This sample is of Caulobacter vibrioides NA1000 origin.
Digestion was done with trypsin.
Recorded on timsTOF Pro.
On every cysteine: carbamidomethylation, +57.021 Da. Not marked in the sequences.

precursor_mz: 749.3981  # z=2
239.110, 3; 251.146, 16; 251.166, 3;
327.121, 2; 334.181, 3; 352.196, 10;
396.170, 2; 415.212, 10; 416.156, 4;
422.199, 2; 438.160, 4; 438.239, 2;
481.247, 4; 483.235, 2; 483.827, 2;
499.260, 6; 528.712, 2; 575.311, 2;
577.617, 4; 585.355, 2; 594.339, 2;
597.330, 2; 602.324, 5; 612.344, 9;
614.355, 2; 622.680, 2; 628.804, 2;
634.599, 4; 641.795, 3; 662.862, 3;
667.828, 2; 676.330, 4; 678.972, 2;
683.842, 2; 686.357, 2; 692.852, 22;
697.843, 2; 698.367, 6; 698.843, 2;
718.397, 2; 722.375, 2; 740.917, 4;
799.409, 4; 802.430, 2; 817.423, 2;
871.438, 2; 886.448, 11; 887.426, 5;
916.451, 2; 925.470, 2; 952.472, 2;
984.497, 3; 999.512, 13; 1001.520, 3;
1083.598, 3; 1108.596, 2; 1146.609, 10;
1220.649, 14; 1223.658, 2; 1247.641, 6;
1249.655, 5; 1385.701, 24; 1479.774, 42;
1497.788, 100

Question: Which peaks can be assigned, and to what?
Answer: y3+ +HMK = 415.212, y6+ +SPV = 698.367, y7+ +T = 799.409, y8+ +S = 886.448, y9+ +I = 999.512, y10+ +F = 1146.609, y11+ +T = 1247.641, y12++ +H = 692.852, b2+ +IH = 251.146, b3+ +T = 352.196, b4+ +F = 499.260, b5+ +I = 612.344, b9+ = 984.497, b10+ +V = 1083.598, b11+ +H = 1220.649, y12-H2O++ = 683.842, b3-H2O+ = 334.181, b4-H2O+ = 481.247, b5-H2O+ = 594.339, precursor+ = 1497.788

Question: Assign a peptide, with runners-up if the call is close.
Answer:
1. IHTFISTSPVHMK | 99%

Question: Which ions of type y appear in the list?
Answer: y3, y6, y7, y8, y9, y10, y11 and y12.

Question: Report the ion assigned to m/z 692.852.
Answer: The ion observed at m/z 692.852 is y12++. It represents the last 12 residues (HTFISTSPVHMK), charge 2+.

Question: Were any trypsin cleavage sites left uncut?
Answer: No.